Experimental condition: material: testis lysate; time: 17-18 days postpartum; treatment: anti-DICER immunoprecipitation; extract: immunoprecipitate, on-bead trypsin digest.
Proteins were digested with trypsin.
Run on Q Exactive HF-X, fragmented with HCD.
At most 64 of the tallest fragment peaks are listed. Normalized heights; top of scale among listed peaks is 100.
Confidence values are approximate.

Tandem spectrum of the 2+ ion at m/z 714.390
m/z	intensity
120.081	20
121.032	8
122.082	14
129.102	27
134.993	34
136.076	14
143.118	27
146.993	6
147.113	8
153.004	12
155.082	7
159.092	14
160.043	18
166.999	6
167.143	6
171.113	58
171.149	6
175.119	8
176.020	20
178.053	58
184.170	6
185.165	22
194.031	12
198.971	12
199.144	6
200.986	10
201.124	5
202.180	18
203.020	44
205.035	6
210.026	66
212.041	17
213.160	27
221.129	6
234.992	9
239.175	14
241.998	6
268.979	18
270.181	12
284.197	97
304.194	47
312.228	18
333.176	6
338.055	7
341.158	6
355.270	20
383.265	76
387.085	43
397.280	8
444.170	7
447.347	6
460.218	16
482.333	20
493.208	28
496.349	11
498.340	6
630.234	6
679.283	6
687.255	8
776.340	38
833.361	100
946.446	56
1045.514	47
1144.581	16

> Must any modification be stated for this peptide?
Yes. To report: carbamidomethylation on C10.

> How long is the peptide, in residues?
Its length is 13 residues.

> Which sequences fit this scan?
AVLVVLGPWC(+57.02)ADK, secure, 99%

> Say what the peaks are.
{"129.102": "y1-H2O", "143.118": "a2", "147.113": "y1", "155.082": "internal-GP", "159.092": "imm(W)", "171.113": "b2", "171.149": "internal-VV-CO", "185.165": "internal-VL-CO", "199.144": "internal-VV", "213.160": "internal-VL", "270.181": "internal-VLG", "284.197": "b3", "312.228": "internal-VLV", "333.176": "y3", "341.158": "internal-GPW", "355.270": "a4", "383.265": "b4", "444.170": "internal-PWC(+57.02)", "482.333": "b5", "493.208": "y4", "630.234": "internal-PWC(+57.02)AD", "679.283": "y5", "776.340": "y6", "833.361": "y7", "946.446": "y8", "1045.514": "y9", "1144.581": "y10"}

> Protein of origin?
Endoribonuclease Dicer (Dicer1, Q8R418), residues 308 to 320.

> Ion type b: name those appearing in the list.
b2, b3, b4 and b5.

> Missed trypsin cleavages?
Zero missed sites.